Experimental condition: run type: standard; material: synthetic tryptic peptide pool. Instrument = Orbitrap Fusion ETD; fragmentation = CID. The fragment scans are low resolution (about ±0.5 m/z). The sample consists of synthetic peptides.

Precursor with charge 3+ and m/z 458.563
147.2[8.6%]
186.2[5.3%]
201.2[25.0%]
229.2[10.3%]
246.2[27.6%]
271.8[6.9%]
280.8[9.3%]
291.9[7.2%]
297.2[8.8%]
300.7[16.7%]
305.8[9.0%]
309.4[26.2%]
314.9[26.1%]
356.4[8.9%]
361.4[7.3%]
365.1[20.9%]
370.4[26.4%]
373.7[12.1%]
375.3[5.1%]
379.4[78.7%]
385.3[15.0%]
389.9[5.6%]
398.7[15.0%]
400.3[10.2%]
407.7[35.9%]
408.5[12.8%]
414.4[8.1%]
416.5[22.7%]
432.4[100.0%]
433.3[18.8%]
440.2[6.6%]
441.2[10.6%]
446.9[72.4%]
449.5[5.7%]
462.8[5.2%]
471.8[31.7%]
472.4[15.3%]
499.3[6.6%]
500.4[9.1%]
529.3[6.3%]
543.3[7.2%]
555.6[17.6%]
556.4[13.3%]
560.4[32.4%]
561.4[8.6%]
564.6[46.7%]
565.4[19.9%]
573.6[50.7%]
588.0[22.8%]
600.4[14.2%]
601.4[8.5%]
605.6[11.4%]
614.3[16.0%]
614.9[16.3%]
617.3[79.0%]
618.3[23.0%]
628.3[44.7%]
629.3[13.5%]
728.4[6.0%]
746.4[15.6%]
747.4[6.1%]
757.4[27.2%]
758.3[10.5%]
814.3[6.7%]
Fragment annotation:
  147.2 y1 +K
  246.2 y2 +V
  375.3 y3 +E
  432.4 y4 +G
  560.4 y5 +Q
  280.8 y5^2+
  617.3 y6 +G
  309.4 y6^2+
  746.4 y7 +E
  373.7 y7^2+
  573.6 y11^2+
  385.3 b3 +DLR
  499.3 b5 +GG
  628.3 b6 +E
  314.9 b6^2+
  757.4 b7 +E
  379.4 b7^2+
  814.3 b8 +G
  407.7 b8^2+
  471.8 b9^2+ +Q
  500.4 b10^2+ +G
  614.3 b12^2+ +EV
  543.3 y5-17
  728.4 y7-18
  305.8 b6-18^2+
  370.4 b7-18^2+
  462.8 b9-18^2+
  201.2 a2
  229.2 b2 or y2-17
  564.6 b11^2+ or y11-18^2+
  433.3 y4 13C
  561.4 y5 13C
  618.3 y6 13C
  629.3 b6 13C
  747.4 y7 13C
  758.3 b7 13C
Proposed peptides:
#1 DLRGGEEGQGEVK, 0.99
Modifications: none; Formula: C55H92N18O23; Theoretical neutral mass: 1372.6583 Da; Intensity explained: 69%; Backbone bonds with an ion: 10 of 12; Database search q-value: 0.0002; Precursor neutral mass: 1372.667 Da